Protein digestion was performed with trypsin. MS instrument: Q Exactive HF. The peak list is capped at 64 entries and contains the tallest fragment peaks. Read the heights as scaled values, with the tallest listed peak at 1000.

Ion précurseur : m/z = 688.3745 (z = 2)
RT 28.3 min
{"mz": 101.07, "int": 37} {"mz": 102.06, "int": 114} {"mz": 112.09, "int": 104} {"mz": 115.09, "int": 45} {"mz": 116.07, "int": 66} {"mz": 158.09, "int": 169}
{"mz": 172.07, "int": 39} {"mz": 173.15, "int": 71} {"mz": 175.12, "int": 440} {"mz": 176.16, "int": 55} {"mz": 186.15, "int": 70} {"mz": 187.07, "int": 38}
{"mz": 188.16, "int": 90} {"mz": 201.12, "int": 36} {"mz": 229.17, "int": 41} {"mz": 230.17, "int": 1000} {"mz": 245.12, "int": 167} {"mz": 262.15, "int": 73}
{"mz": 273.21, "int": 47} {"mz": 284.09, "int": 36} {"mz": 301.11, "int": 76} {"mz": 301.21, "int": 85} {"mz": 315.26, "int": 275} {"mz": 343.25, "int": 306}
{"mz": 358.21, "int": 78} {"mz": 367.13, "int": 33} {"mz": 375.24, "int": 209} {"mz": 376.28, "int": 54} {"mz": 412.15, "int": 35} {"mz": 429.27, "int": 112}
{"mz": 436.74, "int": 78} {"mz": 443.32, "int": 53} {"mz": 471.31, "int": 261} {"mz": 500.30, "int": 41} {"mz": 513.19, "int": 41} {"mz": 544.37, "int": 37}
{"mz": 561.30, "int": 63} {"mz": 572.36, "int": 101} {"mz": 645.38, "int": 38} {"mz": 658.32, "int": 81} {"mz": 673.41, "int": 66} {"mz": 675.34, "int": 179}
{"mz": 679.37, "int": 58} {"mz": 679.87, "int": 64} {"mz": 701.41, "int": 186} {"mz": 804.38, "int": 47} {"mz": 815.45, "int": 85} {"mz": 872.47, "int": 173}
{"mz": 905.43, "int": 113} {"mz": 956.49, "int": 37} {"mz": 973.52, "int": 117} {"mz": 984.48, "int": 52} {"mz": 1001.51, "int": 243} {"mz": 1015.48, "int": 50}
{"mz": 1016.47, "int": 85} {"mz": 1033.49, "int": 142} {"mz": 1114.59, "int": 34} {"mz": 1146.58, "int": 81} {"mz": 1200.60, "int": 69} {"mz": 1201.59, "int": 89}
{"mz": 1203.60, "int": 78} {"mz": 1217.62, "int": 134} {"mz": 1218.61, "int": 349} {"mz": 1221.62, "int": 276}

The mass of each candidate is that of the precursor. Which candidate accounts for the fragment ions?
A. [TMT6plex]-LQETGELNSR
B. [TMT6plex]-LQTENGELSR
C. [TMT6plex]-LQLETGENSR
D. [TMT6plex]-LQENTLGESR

[TMT6plex]-LQTENGELSR, choice B. Matched fragment ions of the b and y series: 9 for A, 16 for B, 7 for C and 9 for D.

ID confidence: secure
Interpreted peaks: 101.07: Imm-Q | 102.06: Imm-E | 112.09: Imm-R-NH3 | 158.09: y1-NH3 | 172.07: int. NG | 175.12: y1 | 187.07: int. GE | 201.12: int. LS | 230.17: intact tag | 245.12: y2-NH3 | 262.15: y2 | 301.11: int. ENG | 315.26: a1 | 343.25: b1 | 358.21: y3-NH3 | 375.24: y3 | 443.32: a2 | 471.31: b2 | 544.37: a3 | 561.30: y5 | 572.36: b3 | 658.32: y6-NH3 | 673.41: a4 | 675.34: y6 | 679.37: prec-H2O++ | 679.87: prec-NH3++ | 701.41: b4 | 804.38: y7 | 815.45: b5 | 872.47: b6 | 905.43: y8 | 973.52: a7 | 984.48: b7-NH3 | 1001.51: b7 | 1015.48: y9-H2O | 1016.47: y9-NH3 | 1033.49: y9 | 1114.59: b8